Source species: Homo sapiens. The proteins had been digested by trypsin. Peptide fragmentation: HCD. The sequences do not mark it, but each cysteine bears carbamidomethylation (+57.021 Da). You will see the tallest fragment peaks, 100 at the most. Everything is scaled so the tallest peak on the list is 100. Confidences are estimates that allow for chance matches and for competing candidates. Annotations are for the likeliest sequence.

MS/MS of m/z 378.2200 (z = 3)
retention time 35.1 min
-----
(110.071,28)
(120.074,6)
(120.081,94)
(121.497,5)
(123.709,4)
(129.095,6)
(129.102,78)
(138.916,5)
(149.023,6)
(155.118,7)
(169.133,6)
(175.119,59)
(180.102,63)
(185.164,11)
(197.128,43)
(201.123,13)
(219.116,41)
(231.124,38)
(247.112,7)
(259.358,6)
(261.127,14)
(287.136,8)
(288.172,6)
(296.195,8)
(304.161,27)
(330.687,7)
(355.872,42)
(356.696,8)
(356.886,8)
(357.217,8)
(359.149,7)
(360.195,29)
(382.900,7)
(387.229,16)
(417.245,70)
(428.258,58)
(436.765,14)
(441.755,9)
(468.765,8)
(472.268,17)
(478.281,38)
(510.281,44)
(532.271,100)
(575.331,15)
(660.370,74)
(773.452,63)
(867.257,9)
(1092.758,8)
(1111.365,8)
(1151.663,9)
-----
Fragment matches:
175.119 y1
304.161 y2
417.245 y3
532.271 y4
660.370 y5
330.687 y5++
773.452 y6
387.229 y6++
436.765 y7++
510.281 y8++
261.127 b2
360.195 b3
287.136 y2-NH3
478.281 y8-CH4SO++
197.128 b2-CH4SO
296.195 b3-CH4SO
356.886 prec-CH4SO+++
219.116 int. M(ox)V-CO
247.112 int. M(ox)V
357.217 prec-CH4SO+++ M+1
Peptide call: IM(ox)VIKDIER
Probability: 99%
Mods: oxidation on M2
Elemental formula: C49H89N13O15S
Mass error: +5.3 ppm
From protein: T-complex protein 1 subunit delta (CCT4, P50991)
Location: 322-330
Organism: Homo sapiens